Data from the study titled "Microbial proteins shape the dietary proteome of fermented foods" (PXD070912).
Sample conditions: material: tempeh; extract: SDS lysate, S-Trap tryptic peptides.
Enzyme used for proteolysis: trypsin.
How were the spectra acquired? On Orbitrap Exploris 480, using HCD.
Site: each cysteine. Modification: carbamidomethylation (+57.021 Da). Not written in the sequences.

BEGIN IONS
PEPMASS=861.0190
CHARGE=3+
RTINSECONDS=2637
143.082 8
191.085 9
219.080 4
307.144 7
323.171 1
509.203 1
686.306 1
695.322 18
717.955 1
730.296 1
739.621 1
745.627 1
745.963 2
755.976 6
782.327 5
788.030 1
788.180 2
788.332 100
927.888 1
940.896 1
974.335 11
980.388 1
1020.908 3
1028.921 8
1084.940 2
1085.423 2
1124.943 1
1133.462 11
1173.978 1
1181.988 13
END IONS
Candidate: SMPPQCSCEDIRLNSCHSDCK
How sure: good, 90%
Runners-up: nothing close
PTMs: only the fixed ones | Monoisotopic mass: 2580.0284 Da | Precursor error: +2.6 ppm | Matched intensity: 79% | Backbone bonds with an ion: 8 of 20 | Neutral mass: 2580.035 Da | Order not shown by the fragments: S1-M2, S7-D10, I11-H17, S18-D19, C20-K21
Assigned peaks:
y19+++	788.33
y11++	695.32
y19++	1181.99
y18++	1133.46
a2	191.09
y2	307.14
y18+++	755.98
b2	219.08
y16++	1020.91
y17++	1084.94
y15++	940.90
y4	509.20
y18-NH3++	1124.94
internal PPQ	323.17